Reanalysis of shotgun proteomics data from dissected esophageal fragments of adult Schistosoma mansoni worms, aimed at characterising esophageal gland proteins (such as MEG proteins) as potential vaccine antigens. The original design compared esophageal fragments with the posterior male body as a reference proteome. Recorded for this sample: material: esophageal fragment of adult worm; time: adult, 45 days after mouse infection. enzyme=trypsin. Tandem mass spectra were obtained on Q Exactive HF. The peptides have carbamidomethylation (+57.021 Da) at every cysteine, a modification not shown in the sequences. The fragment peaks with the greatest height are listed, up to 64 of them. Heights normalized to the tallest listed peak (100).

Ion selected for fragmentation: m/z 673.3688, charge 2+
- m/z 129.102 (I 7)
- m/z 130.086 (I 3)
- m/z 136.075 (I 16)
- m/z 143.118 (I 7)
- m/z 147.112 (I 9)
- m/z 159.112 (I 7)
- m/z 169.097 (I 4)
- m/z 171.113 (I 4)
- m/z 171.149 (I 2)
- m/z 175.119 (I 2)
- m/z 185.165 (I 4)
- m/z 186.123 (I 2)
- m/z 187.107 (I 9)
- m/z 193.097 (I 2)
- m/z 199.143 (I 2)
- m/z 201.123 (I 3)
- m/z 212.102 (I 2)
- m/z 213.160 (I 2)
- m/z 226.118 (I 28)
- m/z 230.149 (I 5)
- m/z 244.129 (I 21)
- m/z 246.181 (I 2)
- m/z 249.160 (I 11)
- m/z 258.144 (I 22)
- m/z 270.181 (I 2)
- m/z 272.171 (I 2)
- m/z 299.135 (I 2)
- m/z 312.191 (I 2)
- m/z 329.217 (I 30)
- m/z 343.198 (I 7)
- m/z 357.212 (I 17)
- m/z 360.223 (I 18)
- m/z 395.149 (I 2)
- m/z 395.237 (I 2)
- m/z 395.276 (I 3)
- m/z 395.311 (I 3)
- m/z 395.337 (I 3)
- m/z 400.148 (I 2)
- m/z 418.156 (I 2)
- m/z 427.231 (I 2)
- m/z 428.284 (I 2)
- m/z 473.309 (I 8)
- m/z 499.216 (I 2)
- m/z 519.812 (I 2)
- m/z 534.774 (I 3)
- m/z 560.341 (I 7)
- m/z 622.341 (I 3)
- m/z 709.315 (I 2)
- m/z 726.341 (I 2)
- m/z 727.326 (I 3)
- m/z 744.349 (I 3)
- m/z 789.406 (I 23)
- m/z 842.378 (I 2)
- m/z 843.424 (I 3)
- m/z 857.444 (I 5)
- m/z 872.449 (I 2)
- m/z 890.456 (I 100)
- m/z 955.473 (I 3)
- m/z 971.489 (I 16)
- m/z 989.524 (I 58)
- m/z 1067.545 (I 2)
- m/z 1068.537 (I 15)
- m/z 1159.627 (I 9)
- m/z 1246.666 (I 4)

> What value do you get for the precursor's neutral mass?
First m/z − 1.00728, then × 2: 1344.723 Da.

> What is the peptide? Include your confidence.
VSGLVTDNSINVK
Confidence in the match: very high

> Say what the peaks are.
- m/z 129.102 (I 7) y1-H2O
- m/z 130.086 (I 3) y1-NH3
- m/z 136.075 (I 16) ?
- m/z 143.118 (I 7) internal-GL-CO
- m/z 147.112 (I 9) y1
- m/z 159.112 (I 7) a2
- m/z 169.097 (I 4) b2-H2O
- m/z 171.113 (I 4) internal-GL
- m/z 171.149 (I 2) ?
- m/z 175.119 (I 2) ?
- m/z 185.165 (I 4) internal-LV-CO
- m/z 186.123 (I 2) ?
- m/z 187.107 (I 9) b2
- m/z 193.097 (I 2) ?
- m/z 199.143 (I 2) ?
- m/z 201.123 (I 3) internal-VT
- m/z 212.102 (I 2) ?
- m/z 213.160 (I 2) internal-LV
- m/z 226.118 (I 28) b3-H2O
- m/z 230.149 (I 5) ?
- m/z 244.129 (I 21) b3
- m/z 246.181 (I 2) y2
- m/z 249.160 (I 11) ?
- m/z 258.144 (I 22) internal-SGL
- m/z 270.181 (I 2) internal-GLV
- m/z 272.171 (I 2) ?
- m/z 299.135 (I 2) ?
- m/z 312.191 (I 2) ?
- m/z 329.217 (I 30) a4
- m/z 343.198 (I 7) y3-NH3
- m/z 357.212 (I 17) b4
- m/z 360.223 (I 18) y3
- m/z 395.149 (I 2) ?
- m/z 395.237 (I 2) ?
- m/z 395.276 (I 3) ?
- m/z 395.311 (I 3) ?
- m/z 395.337 (I 3) ?
- m/z 400.148 (I 2) ?
- m/z 418.156 (I 2) internal-TDNS
- m/z 427.231 (I 2) ?
- m/z 428.284 (I 2) ?
- m/z 473.309 (I 8) y4
- m/z 499.216 (I 2) ?
- m/z 519.812 (I 2) ?
- m/z 534.774 (I 3) ?
- m/z 560.341 (I 7) y5
- m/z 622.341 (I 3) ?
- m/z 709.315 (I 2) ?
- m/z 726.341 (I 2) ?
- m/z 727.326 (I 3) ?
- m/z 744.349 (I 3) ?
- m/z 789.406 (I 23) y7
- m/z 842.378 (I 2) ?
- m/z 843.424 (I 3) ?
- m/z 857.444 (I 5) ?
- m/z 872.449 (I 2) y8-H2O
- m/z 890.456 (I 100) y8
- m/z 955.473 (I 3) ?
- m/z 971.489 (I 16) ?
- m/z 989.524 (I 58) y9
- m/z 1067.545 (I 2) ?
- m/z 1068.537 (I 15) ?
- m/z 1159.627 (I 9) y11
- m/z 1246.666 (I 4) y12

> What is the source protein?
non-specific serine/threonine protein kinase (A0A5K4ELN3), residues 1697 to 1709 (not unique: other genes encoding it, 1).

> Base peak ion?
mz=890.456; ion=y8; description=the last 8 residues (TDNSINVK), charge 1+